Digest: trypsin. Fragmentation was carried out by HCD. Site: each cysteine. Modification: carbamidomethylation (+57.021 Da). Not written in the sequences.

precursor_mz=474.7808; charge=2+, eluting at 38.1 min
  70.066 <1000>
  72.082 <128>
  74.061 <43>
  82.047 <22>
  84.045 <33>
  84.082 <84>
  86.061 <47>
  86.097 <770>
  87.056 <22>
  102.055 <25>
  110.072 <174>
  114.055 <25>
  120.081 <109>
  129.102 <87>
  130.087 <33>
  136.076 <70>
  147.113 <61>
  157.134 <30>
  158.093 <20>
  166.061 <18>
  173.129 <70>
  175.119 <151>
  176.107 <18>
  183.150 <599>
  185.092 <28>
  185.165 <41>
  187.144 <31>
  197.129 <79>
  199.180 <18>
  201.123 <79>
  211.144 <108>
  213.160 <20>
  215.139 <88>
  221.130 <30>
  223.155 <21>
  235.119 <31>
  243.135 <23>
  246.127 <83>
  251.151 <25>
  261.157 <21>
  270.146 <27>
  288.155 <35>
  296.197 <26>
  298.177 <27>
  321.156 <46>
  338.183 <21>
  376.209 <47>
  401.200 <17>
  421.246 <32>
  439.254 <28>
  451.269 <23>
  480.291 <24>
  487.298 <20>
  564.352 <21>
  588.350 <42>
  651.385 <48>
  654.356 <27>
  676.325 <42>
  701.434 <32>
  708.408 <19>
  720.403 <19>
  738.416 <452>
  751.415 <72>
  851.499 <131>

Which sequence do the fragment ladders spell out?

For precursor m/z 474.7808 and charge 2+: neutral mass 947.547 Da.

The y ladder begins at 19.018 (water plus a proton) and is read from the C-terminus:
y1 175.119: +156.101 = R
y2 338.183: +163.064 = Y
y3 451.269: +113.086 = L/I
y4 564.352: +113.083 = L/I
y5 651.385: +87.033 = S
y6 738.416: +87.031 = S
y7 851.499: +113.083 = L/I
Going from the last y ion to the whole peptide (MH+): 97.06 = P

Here is the b series, read from the N-terminus and starting from a proton (1.007):
b2 211.144: +210.137 = a mass that would fit L/I + P
b3 298.177: +87.033 = S

The peptide comes out as PISSLIYR, calculated mass 947.544 Da. Caveat: nothing in these steps tells L from I.

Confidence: high
Interpreted peaks:
  70.066 P immonium
  86.097 L/I immonium
  136.076 Y immonium
  158.093 y1-NH3
  173.129 IS-CO internal
  175.119 y1
  183.150 a2
  201.123 IS internal
  211.144 b2
  270.146 ISS-H2O internal
  288.155 ISS internal
  298.177 b3
  321.156 y2-NH3
  338.183 y2
  451.269 y3
  564.352 y4
  651.385 y5
  720.403 y6-H2O
  738.416 y6
  851.499 y7